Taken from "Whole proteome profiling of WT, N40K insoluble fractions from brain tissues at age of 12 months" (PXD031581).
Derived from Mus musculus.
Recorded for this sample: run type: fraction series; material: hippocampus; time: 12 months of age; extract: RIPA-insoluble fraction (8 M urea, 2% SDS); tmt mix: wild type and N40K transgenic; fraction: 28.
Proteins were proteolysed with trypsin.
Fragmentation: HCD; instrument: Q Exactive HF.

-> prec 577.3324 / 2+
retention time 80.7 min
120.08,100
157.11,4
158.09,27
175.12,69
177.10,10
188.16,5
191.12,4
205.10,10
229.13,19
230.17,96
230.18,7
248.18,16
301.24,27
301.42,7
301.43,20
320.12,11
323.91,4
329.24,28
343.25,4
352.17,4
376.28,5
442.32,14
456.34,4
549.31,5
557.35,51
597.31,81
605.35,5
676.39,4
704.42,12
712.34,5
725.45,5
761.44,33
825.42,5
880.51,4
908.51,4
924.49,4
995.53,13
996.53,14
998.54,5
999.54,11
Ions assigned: imm(F) at 120.08, intact tag at 230.17, y(5) at 597.31, y(1) at 175.12, b(3) at 557.35, b(5) at 761.44, b(1) at 329.24, y(1)-NH3 at 158.09, a(1) at 301.24, y(2)-NH3 at 229.13, b(2) at 442.32, b(4) at 704.42, internal DFG at 320.12, internal FG at 205.10, internal FG-CO at 177.10, y(6) at 712.34, y(7) at 825.42, b(6) at 908.51, internal FGF at 352.17, a(6) at 880.51, y(1)-H2O at 157.11
Candidates, best first:
1. [TMT6plex]-VIDFGFAR (prob. 0.99)
Modifications: a TMT 6/10/11-plex tag on the N-terminus; Elemental formula: C52[13C]4H85N12[15N]O13; Precursor mass error: +0.7 ppm; Matched intensity: 81%; Bonds covered: 7 of 7; Protein match: Ribosomal protein S6 kinase alpha-5 (Rps6ka5, Q8C050); Location: 627-634; Order not shown by the fragments: none